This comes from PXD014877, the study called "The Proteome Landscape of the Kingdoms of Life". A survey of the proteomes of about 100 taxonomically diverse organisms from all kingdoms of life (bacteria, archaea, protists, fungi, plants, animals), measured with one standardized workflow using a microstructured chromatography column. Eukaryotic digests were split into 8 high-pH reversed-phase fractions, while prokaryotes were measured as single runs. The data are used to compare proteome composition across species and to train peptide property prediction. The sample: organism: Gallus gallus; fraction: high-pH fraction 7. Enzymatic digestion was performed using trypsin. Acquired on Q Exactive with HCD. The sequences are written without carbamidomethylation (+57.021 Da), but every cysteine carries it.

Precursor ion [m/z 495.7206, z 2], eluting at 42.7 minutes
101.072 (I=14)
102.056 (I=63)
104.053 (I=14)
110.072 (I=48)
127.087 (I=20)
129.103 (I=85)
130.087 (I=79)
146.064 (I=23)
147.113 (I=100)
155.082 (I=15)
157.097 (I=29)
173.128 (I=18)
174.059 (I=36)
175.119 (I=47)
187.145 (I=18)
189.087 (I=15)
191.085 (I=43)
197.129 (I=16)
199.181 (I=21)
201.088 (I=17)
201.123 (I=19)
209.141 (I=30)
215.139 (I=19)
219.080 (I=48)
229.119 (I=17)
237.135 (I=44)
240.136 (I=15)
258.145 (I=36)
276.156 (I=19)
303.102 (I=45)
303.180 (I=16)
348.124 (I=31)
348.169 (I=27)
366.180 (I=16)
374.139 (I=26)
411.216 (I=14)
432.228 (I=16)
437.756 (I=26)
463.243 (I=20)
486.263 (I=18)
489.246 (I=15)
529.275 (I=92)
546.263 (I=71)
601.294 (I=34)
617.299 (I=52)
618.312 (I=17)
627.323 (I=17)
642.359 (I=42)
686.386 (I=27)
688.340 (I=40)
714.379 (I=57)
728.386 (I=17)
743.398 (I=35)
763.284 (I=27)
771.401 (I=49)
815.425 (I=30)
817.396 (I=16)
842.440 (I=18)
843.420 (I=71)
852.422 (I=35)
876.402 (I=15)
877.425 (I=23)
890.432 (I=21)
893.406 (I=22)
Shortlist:
1. (ac)-MEAAGGEQR | confident, 99%
Calculated monoisotopic mass: 989.4236 Da
Precursor error: +3.0 ppm
Bonds covered: 8 of 8
From protein: Centromere protein S (CENPS, E1BSW7)
Residues: 1-9
Peak identities:
y1	175.119
y2	303.180
y3	432.228
y4	489.246
y5	546.263
y6	617.299
y7	688.340
y8	817.396
b1	174.059
b2	303.102
b3	374.139
a1	146.064
imm(Q)	101.072
imm(E)	102.056
imm(M)	104.053